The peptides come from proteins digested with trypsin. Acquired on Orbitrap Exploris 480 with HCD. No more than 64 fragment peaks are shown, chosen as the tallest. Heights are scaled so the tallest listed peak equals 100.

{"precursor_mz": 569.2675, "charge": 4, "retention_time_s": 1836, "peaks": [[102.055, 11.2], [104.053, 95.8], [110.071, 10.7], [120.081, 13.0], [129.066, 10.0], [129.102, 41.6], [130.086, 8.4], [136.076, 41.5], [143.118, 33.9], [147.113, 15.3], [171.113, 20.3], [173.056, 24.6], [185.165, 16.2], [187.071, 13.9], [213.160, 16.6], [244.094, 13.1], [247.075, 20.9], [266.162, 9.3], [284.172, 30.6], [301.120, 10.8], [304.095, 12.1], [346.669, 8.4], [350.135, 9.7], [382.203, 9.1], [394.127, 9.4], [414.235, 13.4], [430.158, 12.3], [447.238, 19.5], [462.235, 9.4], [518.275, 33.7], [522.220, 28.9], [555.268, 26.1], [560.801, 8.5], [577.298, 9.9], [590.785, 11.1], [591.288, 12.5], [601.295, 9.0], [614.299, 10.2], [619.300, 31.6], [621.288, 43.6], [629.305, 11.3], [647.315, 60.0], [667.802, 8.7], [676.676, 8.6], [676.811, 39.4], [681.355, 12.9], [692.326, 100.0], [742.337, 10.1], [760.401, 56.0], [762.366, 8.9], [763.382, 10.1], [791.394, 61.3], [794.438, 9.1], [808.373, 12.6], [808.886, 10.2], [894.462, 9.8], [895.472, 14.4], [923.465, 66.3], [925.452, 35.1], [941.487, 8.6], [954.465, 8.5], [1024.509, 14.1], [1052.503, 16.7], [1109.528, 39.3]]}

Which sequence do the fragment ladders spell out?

The neutral mass of the precursor (m/z 569.2675, 4+) is 2273.041 Da.

The y ladder begins at 19.018 (water plus a proton) and is read from the C-terminus:
y1 147.113: +128.095 = K
y2 284.172: +137.059 = H
y3 447.238: +163.066 = Y
y4 518.275: +71.037 = A
y5 647.315: +129.040 = E
y6 760.401: +113.086 = L/I
y7 923.465: +163.064 = Y
y8 1052.503: +129.038 = E
y9 1109.528: +57.025 = G
What is left from the last y ion to MH+: 1164.52 = a gap, left open

The b series is read from the N-terminus and starts from a proton (1.007):
b2 171.113: +170.106 = a mass that would fit A + V, or G + L/I
b4 414.235: +243.122 = a mass that would fit D + K, or R + S
b5 577.298: +163.063 = Y
b6 692.326: +115.028 = D
b7 791.394: +99.068 = V

The complement of y 1109.528 lies 374.13 from b 791.394: a gap, left open

Putting the steps together: <170.106><243.122>YDV<374.13>GEYLEAYHK. This is not a full sequence. Mass does not tell L from I, so L stands for either.

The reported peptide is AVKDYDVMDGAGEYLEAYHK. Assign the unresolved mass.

- AV: calculated 170.106, observed 170.106
- KD: calculated 243.122, observed 243.122
- MDGA: calculated 374.126, observed 374.13
The whole peptide comes to 2273.031 Da, against 2273.041 measured.

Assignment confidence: very high
Identified fragments: 102.055 immonium E | 104.053 immonium M | 110.071 immonium H | 129.066 int(GA) | 129.102 y1-H2O | 130.086 y1-NH3 | 136.076 immonium Y | 143.118 a2 | 147.113 y1 | 171.113 b2 | 173.056 int(DG) | 187.071 int(GE) | 244.094 int(DGA) | 247.075 int(MD) | 266.162 y2-H2O | 284.172 y2 | 304.095 int(MDG) | 346.669 b6++ | 350.135 int(GEY) | 394.127 int(DYD) | 414.235 b4 | 447.238 y3 | 462.235 y7++ | 518.275 y4 | 522.220 int(KDYD) | 555.268 y9++ | 577.298 b5 | 590.785 y10++ | 591.288 y10++ M+1 | 619.300 y11++ | 629.305 y5-H2O | 647.315 y5 | 667.802 y12-H2O++ | 676.811 y12++ | 692.326 b6 | 742.337 y13++ | 760.401 y6 | 791.394 b7 | 923.465 y7 | 1052.503 y8 | 1109.528 y9